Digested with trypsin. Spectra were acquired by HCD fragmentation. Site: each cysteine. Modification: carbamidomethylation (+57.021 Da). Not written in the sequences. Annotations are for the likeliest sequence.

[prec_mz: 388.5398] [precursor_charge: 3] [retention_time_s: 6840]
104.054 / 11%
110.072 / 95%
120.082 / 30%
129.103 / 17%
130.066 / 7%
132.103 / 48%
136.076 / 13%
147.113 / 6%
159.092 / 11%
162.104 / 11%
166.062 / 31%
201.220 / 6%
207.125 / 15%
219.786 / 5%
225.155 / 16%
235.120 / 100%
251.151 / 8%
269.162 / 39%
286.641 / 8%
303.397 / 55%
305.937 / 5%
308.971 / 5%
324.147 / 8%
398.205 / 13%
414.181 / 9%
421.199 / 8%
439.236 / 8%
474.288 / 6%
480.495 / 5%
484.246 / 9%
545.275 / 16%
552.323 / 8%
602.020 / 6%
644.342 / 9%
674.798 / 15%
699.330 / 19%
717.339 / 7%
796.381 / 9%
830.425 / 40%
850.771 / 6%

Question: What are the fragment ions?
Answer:
* 132.103 = y1 +L
* 269.162 = y2 +H
* 398.205 = y3 +E
* 545.275 = y4 +F
* 644.342 = y5 +V
* 830.425 = y6 +W
* 484.246 = y7++ +H
* 251.151 = y2-H2O
* 207.125 = internal PH-CO
* 235.120 = internal PH
* 324.147 = internal HW
* 414.181 = internal FEH
* 421.199 = internal PHW
* 796.381 = internal PHWVFE
* 110.072 = imm. H
* 120.082 = imm. F
* 159.092 = imm. W

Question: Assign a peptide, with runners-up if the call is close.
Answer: VPHWVFEHL
Est. probability: 0.99

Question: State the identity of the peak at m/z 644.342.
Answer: You are looking at y5 at m/z 644.342, which corresponds to the last 5 residues (VFEHL), charge 1+.

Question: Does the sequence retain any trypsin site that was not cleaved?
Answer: None.